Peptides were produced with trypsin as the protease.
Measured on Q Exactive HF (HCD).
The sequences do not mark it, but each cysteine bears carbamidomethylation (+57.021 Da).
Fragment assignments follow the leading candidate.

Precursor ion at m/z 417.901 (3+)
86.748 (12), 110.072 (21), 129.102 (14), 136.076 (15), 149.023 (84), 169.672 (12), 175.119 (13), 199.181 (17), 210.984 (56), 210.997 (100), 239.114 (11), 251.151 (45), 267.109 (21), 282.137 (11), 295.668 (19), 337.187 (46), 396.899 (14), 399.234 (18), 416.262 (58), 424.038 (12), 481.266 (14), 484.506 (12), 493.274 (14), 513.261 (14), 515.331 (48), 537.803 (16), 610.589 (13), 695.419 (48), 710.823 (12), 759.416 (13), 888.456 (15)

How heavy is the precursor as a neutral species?
The value is 1250.681 Da, the product of (m/z − 1.00728) and 3.

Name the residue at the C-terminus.
Residue: arginine (R).

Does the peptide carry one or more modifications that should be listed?
Yes. Modification entry: oxidation on M6.

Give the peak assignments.
175.119 y1, 416.262 y3, 515.331 y4, 759.416 y6, 888.456 y7, 513.261 y8^2, 493.274 b4, 295.668 b5^2, 399.234 y3-NH3, 695.419 y6-CH4SO, 481.266 y8-CH4SO^2, 199.181 a2, 110.072 immonium H

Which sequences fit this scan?
ILHEPM(+15.99)VQLR, probability 0.99

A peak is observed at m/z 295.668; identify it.
The peak at m/z 295.668 belongs to b5^2, i.e. the first 5 residues (ILHEP), charge 2+.